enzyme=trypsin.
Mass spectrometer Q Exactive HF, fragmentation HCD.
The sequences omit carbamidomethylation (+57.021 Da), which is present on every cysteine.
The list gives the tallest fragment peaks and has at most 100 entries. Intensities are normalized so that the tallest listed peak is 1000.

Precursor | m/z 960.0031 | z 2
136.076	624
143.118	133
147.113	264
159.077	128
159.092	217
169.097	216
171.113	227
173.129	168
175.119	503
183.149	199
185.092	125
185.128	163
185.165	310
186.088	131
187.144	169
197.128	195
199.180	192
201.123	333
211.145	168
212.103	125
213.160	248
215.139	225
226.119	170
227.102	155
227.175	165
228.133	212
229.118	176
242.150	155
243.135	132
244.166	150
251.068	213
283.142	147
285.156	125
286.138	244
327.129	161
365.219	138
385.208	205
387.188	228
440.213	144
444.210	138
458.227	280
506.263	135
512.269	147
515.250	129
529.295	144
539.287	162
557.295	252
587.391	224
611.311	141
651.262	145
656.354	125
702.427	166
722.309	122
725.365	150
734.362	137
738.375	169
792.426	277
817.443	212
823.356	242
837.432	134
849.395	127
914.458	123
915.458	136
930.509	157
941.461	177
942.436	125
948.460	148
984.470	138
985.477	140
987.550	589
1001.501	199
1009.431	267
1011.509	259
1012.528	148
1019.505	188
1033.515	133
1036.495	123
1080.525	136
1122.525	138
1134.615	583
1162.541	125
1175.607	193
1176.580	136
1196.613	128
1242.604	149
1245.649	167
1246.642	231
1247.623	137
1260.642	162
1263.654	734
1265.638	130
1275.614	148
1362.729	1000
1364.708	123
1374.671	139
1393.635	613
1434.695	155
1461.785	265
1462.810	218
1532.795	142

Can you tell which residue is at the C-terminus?
Residue: arginine (R).

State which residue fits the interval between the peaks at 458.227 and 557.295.
The interval measures 99.068 and matches valine (V), residue mass 99.068.

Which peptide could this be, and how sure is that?
TGLDAVVEFGIDDSLLVR (prob. 0.90)

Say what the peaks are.
1362.729: y12 | 1263.654: y11 | 987.550: y9 | 1134.615: y10 | 175.119: y1 | 458.227: b5 | 1461.785: y13 | 557.295: b6 | 286.138: int(GLD) | 1246.642: y11-NH3 | 387.188: b4 | 587.391: y5 | 817.443: y7 | 385.208: int(DAVV) | 1245.649: y11-H2O | 539.287: b6-H2O | 244.166: a3 | 440.213: b5-H2O | 915.458: b9-H2O 13C | 159.077: b2 | 656.354: b7 | 914.458: b9-H2O

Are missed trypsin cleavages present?
No missed sites.

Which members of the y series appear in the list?
y1, y5, y7, y9, y10, y11, y12 and y13.